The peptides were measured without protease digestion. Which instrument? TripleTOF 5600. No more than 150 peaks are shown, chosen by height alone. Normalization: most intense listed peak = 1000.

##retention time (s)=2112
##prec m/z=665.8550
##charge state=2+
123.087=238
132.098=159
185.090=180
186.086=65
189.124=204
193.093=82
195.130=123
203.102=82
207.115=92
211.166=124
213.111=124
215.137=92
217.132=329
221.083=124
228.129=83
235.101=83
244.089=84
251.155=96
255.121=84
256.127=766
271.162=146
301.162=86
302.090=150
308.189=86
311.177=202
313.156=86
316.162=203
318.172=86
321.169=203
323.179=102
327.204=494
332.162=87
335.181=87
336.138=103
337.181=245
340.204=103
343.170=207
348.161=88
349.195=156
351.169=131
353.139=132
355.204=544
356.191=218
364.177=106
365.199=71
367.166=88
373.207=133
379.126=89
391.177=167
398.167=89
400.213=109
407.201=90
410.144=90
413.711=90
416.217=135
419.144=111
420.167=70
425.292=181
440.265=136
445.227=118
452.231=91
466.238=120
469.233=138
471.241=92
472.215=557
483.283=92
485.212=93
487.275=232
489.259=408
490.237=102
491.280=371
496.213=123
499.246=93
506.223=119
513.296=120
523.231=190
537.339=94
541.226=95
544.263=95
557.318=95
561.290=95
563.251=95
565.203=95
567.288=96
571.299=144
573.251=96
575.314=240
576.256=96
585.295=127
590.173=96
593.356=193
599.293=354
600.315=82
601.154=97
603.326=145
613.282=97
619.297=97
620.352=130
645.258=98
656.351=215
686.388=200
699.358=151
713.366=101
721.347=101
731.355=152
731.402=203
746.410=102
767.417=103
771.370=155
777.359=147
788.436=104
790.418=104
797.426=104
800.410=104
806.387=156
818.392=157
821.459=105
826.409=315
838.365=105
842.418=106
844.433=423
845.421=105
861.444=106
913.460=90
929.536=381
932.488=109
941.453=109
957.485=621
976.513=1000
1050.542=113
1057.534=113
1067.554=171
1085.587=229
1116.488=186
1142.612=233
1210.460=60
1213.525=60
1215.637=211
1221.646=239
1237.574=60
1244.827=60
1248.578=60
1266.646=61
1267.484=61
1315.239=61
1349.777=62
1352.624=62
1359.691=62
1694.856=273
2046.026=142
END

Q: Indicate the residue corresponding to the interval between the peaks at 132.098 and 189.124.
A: A residue mass of 57.021, that of glycine (G), matches the observed gap of 57.026.

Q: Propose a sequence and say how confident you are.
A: SPAVPFSGTIQGGL
Posterior probability: 0.99
Other contenders: none close

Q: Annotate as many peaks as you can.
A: y1 132.10, y2 189.12, y5 487.28, y10 976.51, b2 185.09, b3 256.13, b4 355.20, b9 844.43, b10 957.49, b11 1085.59, b12 1142.61, y4-18 356.19, y6-17 571.30, y9-18 861.44, y11-18 1057.53, b4-18 337.18, b9-18 826.41, b11-18 1067.55, a3 228.13, a4 327.20, int. PFS 332.16, int. PFSGT 490.24

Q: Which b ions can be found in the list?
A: b2, b3, b4, b9, b10, b11 and b12.

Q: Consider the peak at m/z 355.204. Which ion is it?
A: The peak at m/z 355.204 is b4: the first 4 residues (SPAV), charge 1+.